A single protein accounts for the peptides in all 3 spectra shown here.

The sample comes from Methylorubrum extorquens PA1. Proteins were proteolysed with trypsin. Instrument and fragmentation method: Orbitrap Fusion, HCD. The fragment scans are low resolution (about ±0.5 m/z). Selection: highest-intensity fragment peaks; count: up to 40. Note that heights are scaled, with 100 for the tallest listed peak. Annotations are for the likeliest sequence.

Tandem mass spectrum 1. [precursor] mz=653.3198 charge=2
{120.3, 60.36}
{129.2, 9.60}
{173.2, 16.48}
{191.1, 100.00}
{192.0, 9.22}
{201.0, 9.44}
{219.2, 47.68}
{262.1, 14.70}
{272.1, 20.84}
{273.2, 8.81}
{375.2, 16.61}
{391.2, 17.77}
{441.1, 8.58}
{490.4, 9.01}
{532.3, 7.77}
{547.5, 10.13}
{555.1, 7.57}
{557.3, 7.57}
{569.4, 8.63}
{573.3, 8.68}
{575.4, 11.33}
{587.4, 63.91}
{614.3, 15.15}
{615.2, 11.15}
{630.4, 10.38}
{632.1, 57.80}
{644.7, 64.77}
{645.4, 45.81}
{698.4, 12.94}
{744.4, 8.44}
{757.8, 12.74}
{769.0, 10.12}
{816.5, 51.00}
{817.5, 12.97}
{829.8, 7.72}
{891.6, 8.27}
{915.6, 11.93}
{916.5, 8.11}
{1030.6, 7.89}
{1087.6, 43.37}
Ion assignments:
ion	m/z
y2	262.1
y3	375.2
y5	587.4
y7	816.5
y8	915.6
y9	1030.6
y10	1087.6
b2	219.2
b4	391.2
y1-H2O	129.2
y5-H2O	569.4
y6-NH3	698.4
b2-H2O	201.0
b6-H2O	573.3
a2	191.1
y4 or b5	490.4
parent-H2O++	644.7
imm(F)	120.3
y7 13C	817.5
y8 13C	916.5
Peptide call: AFGDVTQPDLDK (0.99)

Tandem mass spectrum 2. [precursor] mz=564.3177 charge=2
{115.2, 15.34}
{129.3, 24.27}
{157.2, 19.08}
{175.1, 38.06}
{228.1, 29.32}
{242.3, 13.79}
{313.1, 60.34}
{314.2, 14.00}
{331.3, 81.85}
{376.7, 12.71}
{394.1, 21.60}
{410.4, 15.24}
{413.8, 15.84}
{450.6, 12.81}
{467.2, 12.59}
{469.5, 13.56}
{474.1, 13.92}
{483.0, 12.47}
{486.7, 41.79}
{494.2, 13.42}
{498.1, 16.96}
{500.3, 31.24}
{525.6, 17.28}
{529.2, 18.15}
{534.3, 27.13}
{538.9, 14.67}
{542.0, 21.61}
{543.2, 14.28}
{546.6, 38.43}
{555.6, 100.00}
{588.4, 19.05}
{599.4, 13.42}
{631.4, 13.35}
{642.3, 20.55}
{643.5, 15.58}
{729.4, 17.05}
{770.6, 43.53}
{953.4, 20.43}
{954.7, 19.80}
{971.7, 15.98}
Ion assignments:
ion	m/z
y1	175.1
y2	331.3
y5	588.4
y9	971.7
y9++	486.7
b2	157.2
b3	228.1
b5	469.5
b10	953.4
y2-H2O	313.1
y4-NH3	500.3
y6-NH3	642.3
a2	129.3
parent-H2O++	555.6
Peptide call: VGAIQAAGERR (0.99)

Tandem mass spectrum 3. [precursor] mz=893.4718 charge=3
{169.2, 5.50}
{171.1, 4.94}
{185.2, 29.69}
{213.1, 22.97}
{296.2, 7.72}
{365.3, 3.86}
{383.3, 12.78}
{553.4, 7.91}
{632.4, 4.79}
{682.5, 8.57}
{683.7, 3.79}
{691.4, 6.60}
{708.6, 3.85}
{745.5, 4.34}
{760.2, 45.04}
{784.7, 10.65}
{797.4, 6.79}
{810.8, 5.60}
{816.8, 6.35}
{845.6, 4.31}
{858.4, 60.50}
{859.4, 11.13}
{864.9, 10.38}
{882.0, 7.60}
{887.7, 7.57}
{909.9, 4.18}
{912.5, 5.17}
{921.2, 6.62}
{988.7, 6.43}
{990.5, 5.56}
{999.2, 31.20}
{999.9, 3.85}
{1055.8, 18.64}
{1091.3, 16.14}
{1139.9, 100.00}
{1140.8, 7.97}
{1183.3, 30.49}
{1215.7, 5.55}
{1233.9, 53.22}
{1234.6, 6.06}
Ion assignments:
ion	m/z
y5	553.4
y7	797.4
y8	912.5
y12++	691.4
y14++	784.7
y19++	1055.8
y20++	1091.3
y21++	1139.9
y21+++	760.2
y22++	1183.3
y23++	1233.9
b2	213.1
b3-H2O	296.2
b4-H2O	383.3
a2	185.2
b7 or y6	682.5
y18++ or b19++	999.2
parent-H2O+++	887.7
Peptide call: VLTSPAINVTDADRITVDDEPLPAR (0.99)

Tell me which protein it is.
Pseudouridine synthase (KEC54_21785, A0AAX3WC06).

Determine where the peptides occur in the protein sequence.
VLTSPAINVTDADRITVDDEPLPAR (54-78), AFGDVTQPDLDK (157-168), VGAIQAAGERR (379-389).

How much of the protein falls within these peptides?
Of 674 residues, they cover 48 (7%).